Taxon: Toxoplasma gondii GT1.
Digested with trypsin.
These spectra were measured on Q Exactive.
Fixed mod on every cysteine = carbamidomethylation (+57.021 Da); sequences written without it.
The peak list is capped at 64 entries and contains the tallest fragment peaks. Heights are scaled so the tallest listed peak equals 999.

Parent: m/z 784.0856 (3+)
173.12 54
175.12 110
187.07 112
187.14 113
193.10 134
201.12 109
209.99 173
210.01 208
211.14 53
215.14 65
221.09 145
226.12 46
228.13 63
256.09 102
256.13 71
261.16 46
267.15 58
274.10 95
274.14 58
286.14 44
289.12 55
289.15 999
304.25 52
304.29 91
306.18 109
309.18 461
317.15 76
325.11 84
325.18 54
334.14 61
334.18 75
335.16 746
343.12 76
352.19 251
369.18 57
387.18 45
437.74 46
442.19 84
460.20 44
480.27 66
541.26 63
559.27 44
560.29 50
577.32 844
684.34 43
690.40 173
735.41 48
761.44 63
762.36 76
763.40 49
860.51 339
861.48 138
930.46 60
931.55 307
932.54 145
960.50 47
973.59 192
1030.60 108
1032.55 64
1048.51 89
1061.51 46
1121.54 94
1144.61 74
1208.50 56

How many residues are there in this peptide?
Length: 22 residues.

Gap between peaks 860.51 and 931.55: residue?
Delta = 71.04; match: alanine (A) (residue mass 71.04).

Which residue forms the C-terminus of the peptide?
Arginine, i.e. R.

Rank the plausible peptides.
* ADSSVVVQYEELVAGLLPPHAR - confident

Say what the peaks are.
y1 175.12
b2 187.07
VAG internal 228.13
b3-H2O 256.09
SSV-H2O internal 256.13
b3 274.10
SSV internal 274.14
b4-H2O 343.12
b5-H2O 442.19
b5 460.20
y4 480.27
b6-H2O 541.26
b6 559.27
y5-NH3 560.29
y5 577.32
y6 690.40
y8 860.51
y9 931.55
y10 1030.60